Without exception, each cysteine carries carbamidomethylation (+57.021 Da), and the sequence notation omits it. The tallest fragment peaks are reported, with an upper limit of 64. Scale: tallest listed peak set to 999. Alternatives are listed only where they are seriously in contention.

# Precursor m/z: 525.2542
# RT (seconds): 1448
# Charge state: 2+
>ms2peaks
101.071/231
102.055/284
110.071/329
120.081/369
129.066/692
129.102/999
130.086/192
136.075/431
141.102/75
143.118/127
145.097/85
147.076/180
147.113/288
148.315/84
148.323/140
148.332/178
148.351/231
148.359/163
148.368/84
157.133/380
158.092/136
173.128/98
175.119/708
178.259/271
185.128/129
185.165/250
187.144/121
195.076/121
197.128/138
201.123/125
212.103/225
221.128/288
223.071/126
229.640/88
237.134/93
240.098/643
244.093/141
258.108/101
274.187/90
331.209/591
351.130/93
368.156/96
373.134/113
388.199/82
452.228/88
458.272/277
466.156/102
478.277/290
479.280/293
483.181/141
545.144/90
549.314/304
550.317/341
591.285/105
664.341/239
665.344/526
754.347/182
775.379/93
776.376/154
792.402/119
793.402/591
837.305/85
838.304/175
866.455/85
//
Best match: EQQDAFGVR
Reliability: almost certain
Calculated mass: 1048.4938 Da
Precursor error: +0.1 ppm
Bonds covered: 7 of 8
Neutral mass: 1048.494 Da
Residues whose order the peaks leave open: E1-Q2
Fragment assignments: immonium Q (101.071), a1 (102.055), immonium F (120.081), y1-17 (158.092), y1 (175.119), b2-18 (240.098), b2 (258.108), y2 (274.187), y3 (331.209), b3-18 (368.156), y4 (478.277), b4-18 (483.181), y5 (549.314), y6 (664.341), y7-17 (775.379), y7 (792.402)

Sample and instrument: enzyme=trypsin. Instrument and fragmentation method: Orbitrap Fusion Lumos, HCD.